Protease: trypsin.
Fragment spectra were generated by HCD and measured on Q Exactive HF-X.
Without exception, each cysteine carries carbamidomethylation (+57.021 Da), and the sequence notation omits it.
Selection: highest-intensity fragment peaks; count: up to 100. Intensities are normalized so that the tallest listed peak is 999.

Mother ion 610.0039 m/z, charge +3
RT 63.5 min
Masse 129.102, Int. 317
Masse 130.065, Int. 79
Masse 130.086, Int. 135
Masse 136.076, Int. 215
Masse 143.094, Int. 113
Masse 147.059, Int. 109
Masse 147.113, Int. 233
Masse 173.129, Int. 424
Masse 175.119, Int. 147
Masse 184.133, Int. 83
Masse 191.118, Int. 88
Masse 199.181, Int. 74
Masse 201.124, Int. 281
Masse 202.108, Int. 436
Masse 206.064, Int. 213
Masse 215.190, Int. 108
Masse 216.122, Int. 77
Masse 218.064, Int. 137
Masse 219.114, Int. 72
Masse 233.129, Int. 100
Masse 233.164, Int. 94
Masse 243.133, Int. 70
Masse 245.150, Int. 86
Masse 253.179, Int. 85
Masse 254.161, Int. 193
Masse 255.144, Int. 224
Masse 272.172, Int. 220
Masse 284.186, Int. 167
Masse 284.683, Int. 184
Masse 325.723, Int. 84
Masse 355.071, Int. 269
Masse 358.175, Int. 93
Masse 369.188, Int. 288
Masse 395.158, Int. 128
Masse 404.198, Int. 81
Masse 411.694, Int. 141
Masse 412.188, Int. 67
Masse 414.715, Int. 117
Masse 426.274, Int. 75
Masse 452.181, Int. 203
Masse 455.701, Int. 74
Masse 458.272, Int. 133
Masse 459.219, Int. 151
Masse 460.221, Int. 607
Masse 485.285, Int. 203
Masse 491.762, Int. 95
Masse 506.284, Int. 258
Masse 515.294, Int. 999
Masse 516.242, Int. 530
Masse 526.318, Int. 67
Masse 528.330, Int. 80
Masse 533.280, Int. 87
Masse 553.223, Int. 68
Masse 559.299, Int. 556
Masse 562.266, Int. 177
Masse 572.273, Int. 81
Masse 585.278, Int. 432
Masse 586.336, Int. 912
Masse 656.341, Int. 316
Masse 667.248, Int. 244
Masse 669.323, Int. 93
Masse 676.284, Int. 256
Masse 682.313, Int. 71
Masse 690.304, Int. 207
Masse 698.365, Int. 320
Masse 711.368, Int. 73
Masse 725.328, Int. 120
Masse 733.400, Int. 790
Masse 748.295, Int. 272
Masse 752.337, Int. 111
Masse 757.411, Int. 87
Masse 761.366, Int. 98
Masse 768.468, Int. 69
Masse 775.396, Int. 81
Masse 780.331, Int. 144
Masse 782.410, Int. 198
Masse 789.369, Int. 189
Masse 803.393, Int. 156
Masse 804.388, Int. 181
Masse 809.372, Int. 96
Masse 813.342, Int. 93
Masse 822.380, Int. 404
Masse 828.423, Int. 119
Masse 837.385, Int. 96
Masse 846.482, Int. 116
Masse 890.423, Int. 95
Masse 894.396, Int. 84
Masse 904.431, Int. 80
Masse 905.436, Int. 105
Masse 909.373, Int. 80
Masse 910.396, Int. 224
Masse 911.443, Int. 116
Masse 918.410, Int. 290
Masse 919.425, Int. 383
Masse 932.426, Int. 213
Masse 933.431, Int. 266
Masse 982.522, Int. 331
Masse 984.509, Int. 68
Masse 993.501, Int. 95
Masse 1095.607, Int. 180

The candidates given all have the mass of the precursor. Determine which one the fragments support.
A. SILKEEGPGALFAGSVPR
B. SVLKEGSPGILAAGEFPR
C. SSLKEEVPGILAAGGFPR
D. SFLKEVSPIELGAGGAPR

A, that is, SILKEEGPGALFAGSVPR.

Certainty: 0.99
Annotation: 173.129 is a2, 175.119 is y1, 201.124 is b2, 254.161 is y2-H2O, 255.144 is y2-NH3, 272.172 is y2, 458.272 is y4, 491.762 is b10++, 515.294 is y5, 586.336 is y6, 733.400 is y7, 757.411 is b7, 846.482 is y8, 982.522 is b10, 1095.607 is b11